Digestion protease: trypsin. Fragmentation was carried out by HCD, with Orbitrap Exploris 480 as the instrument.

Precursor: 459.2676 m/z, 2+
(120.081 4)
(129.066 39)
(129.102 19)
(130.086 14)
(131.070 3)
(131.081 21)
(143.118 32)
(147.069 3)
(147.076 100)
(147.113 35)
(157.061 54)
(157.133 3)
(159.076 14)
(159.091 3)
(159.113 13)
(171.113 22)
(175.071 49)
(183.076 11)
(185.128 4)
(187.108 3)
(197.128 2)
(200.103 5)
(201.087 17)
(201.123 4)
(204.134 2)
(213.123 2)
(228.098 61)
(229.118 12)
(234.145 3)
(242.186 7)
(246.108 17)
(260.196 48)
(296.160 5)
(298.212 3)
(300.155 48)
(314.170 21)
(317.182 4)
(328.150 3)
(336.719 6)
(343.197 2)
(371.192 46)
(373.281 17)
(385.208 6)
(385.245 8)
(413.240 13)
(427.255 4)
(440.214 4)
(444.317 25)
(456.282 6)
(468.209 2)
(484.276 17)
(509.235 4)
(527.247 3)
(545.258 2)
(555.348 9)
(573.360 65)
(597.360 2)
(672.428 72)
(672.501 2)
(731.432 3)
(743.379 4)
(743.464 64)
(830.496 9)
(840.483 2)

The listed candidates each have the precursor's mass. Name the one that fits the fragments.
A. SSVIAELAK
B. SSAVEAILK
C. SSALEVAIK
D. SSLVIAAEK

Answer: B, SSAVEAILK. Matching the b and y ions to the spectrum gives 4 for A, 12 for B, 8 for C and 4 for D.

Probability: 99%
Explained peaks: 147.113 -> y1, 260.196 -> y2, 373.281 -> y3, 444.317 -> y4, 573.360 -> y5, 672.428 -> y6, 336.719 -> y6 2+, 743.464 -> y7, 830.496 -> y8, 175.071 -> b2, 246.108 -> b3, 545.258 -> b6, 129.102 -> y1-H2O, 130.086 -> y1-NH3, 242.186 -> y2-H2O, 555.348 -> y5-H2O, 157.061 -> b2-H2O, 228.098 -> b3-H2O, 527.247 -> b6-H2O, 147.076 -> a2, 131.081 -> internal SA-CO, 143.118 -> internal AV-CO, 157.133 -> internal AI-CO, 159.076 -> internal SA, 171.113 -> internal AV, 183.076 -> internal EA-H2O, 185.128 -> internal AI, 201.087 -> internal EA, 201.123 -> internal VE-CO, 229.118 -> internal VE, 296.160 -> internal EAI-H2O, 298.212 -> internal AIL, 300.155 -> internal AVE, 314.170 -> internal EAI, 371.192 -> internal AVEA, 413.240 -> internal VEAI, 427.255 -> internal EAIL